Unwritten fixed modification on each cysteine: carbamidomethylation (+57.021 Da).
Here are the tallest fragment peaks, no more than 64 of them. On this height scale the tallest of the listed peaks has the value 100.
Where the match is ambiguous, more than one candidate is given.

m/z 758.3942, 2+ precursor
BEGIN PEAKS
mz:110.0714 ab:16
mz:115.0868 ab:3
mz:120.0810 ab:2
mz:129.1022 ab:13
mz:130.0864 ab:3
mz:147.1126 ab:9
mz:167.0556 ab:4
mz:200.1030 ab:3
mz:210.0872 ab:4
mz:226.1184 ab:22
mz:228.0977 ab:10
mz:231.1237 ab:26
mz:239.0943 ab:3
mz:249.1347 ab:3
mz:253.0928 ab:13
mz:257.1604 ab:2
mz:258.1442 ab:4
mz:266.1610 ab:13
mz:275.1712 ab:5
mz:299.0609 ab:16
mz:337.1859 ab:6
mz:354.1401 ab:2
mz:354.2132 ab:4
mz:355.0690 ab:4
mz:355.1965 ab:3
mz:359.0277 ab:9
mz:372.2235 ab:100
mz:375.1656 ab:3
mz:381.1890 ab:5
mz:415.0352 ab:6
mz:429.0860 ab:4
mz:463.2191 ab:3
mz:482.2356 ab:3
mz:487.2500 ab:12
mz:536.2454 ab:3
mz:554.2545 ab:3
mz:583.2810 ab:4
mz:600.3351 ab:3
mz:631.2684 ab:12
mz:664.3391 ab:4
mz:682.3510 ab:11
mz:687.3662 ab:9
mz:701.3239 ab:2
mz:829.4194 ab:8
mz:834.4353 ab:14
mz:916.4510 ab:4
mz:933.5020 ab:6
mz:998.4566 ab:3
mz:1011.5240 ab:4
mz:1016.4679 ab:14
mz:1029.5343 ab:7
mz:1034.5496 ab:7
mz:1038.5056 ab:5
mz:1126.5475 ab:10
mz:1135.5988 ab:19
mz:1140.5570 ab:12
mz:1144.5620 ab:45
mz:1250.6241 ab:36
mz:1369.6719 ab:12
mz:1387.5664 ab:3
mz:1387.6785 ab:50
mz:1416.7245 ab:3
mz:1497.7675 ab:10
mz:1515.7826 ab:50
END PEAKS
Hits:
- KHDTTVFSIDPQK: 99%
Calculated mass: 1514.7729 Da; Share of listed intensity explained: 76%; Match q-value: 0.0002; Protein's organism: Nitrososphaera viennensis; Neutral mass: 1514.774 Da
Peak labels: 110.0714 (Imm-H) | 120.0810 (Imm-F) | 129.1022 (y(1)-H2O) | 130.0864 (y(1)-NH3) | 147.1126 (y(1)) | 226.1184 (int. PQ) | 249.1347 (b(2)-NH3) | 253.0928 (int. HD) | 257.1604 (y(2)-H2O) | 258.1442 (y(2)-NH3) | 266.1610 (b(2)) | 275.1712 (y(2)) | 354.1401 (int. HDT) | 354.2132 (y(3)-H2O) | 355.1965 (y(3)-NH3) | 372.2235 (y(3)) | 381.1890 (b(3)) | 463.2191 (int. FSID) | 482.2356 (b(4)) | 487.2500 (y(4)) | 583.2810 (b(5)) | 600.3351 (y(5)) | 664.3391 (b(6)-H2O) | 682.3510 (b(6)) | 687.3662 (y(6)) | 829.4194 (b(7)) | 834.4353 (y(7)) | 916.4510 (b(8)) | 933.5020 (y(8)) | 1011.5240 (b(9)-H2O) | 1029.5343 (b(9)) | 1034.5496 (y(9)) | 1126.5475 (b(10)-H2O) | 1135.5988 (y(10)) | 1144.5620 (b(10)) | 1250.6241 (y(11)) | 1369.6719 (b(12)) | 1387.6785 (y(12)) | 1515.7826 (prec)

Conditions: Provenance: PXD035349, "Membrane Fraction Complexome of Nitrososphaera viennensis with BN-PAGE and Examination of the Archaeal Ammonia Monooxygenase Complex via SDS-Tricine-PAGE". Taxon: Nitrososphaera viennensis EN76. Experimental condition: strain: EN76; material: membrane fraction; medium: freshwater medium with ammonium chloride and pyruvate; setting: continuous bioreactor culture; extract: n-dodecyl-beta-D-maltoside solubilised membrane proteins, gel bands. Proteins were cut into peptides with trypsin. Acquisition was done on Q Exactive HF. Fragments with a clear isotope pattern were recalculated as singly charged ions.